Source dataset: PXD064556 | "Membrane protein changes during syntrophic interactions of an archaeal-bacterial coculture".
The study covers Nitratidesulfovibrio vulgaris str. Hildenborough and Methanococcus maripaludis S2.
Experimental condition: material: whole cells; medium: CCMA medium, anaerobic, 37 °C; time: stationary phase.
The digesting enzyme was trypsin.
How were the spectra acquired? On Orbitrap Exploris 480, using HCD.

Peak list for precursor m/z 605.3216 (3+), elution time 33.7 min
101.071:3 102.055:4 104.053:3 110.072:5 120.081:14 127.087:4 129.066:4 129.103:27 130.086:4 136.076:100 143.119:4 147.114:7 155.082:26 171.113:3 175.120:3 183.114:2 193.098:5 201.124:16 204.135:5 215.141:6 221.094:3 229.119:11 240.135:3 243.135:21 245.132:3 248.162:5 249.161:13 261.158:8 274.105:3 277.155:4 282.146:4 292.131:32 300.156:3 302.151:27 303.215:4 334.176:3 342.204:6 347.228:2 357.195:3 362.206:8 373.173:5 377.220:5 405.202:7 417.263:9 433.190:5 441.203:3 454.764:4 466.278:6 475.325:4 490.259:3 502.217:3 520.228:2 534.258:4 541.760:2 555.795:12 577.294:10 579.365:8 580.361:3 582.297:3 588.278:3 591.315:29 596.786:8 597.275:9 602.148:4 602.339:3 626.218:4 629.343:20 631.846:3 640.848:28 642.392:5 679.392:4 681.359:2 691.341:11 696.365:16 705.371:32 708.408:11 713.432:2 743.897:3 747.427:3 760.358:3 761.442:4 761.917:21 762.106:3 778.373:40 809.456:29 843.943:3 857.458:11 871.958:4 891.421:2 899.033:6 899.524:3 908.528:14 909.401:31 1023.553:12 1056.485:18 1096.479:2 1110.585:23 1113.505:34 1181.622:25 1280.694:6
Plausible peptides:
- AGYLEVASDVTELYRK (very strong)
PTMs: none
Elemental formula: C81H128N20O27
Precursor mass error: +9.5 ppm
Matched intensity: 58%
Bond coverage: 15 of 15
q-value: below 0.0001
Species: Nitratidesulfovibrio vulgaris
Precursor neutral mass: 1812.943 Da
Stretches of unproven order: none
Annotated peaks: y1+ +K 147.114, y2+ +R 303.215, y3+ +Y 466.278, y4+ +L 579.365, y5+ +E 708.408, y6+ +T 809.456, y7+ +V 908.528, y7++ 454.764, y8+ +D 1023.553, y9+ +S 1110.585, y9++ 555.795, y10+ +A 1181.622, y10++ 591.315, y11+ +V 1280.694, y11++ 640.848, y12++ +E 705.371, y13++ +L 761.917, y15++ +GY 871.958, b2+ +AG 129.066, b3+ +Y 292.131, b5+ +LE 534.258, y1-H2O+ 129.103, y1-NH3+ 130.086, y11-H2O++ 631.846, y12-H2O++ 696.365, a2+ 101.071, int VA-CO 143.119, int VA 171.113, int VT-H2O 183.114, int GY-CO 193.098, int VT 201.124, int LE-CO 215.141, int GY 221.094, int EV 229.119, int LE 243.135, int YL-CO 249.161, int ASD 274.105, int YL 277.155, int EVA-H2O 282.146, int EVA 300.156, int GYL 334.176, int LEV 342.204, int VASD 373.173, imm. E 102.055, imm. Y 136.076